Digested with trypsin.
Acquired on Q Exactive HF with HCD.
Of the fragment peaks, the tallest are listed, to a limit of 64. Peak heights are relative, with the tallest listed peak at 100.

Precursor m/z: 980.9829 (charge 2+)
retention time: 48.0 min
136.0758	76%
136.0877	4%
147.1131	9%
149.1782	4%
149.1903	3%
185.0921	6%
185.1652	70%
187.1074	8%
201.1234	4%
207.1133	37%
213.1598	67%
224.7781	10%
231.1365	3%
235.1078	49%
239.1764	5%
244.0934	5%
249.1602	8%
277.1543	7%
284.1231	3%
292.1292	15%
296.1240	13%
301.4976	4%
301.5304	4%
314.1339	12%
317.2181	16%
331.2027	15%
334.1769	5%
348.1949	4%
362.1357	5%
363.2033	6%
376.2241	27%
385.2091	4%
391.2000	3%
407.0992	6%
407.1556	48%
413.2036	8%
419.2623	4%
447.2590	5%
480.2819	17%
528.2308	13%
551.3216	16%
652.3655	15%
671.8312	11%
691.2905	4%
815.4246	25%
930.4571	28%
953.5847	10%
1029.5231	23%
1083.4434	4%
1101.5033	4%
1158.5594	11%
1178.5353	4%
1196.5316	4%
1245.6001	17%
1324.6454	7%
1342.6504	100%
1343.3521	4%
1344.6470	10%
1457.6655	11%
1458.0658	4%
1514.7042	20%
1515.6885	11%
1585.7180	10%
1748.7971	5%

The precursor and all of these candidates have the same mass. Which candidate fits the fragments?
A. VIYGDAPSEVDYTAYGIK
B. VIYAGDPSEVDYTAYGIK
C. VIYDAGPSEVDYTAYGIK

Answer: B, VIYAGDPSEVDYTAYGIK.

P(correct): 0.99
Assigned peaks: 136.08 [Imm-Y] | 147.11 [y1] | 185.09 [internal-PS] | 185.17 [a2] | 207.11 [internal-YA-CO] | 213.16 [b2] | 235.11 [internal-YA] | 244.09 [internal-AGD] | 249.16 [internal-IY-CO] | 277.15 [internal-IY] | 292.13 [internal-YAG] | 296.12 [internal-PSE-H2O] | 314.13 [internal-PSE] | 317.22 [y3] | 334.18 [internal-YGI] | 376.22 [b3] | 407.16 [internal-YAGD] | 413.20 [internal-PSEV] | 419.26 [a4] | 447.26 [b4] | 480.28 [y4] | 528.23 [internal-PSEVD] | 551.32 [y5] | 652.37 [y6] | 671.83 [y12²⁺] | 691.29 [internal-PSEVDY] | 815.42 [y7] | 930.46 [y8] | 1029.52 [y9] | 1158.56 [y10] | 1245.60 [y11] | 1324.65 [y12-H2O] | 1342.65 [y12] | 1457.67 [y13] | 1514.70 [y14] | 1585.72 [y15] | 1748.80 [y16]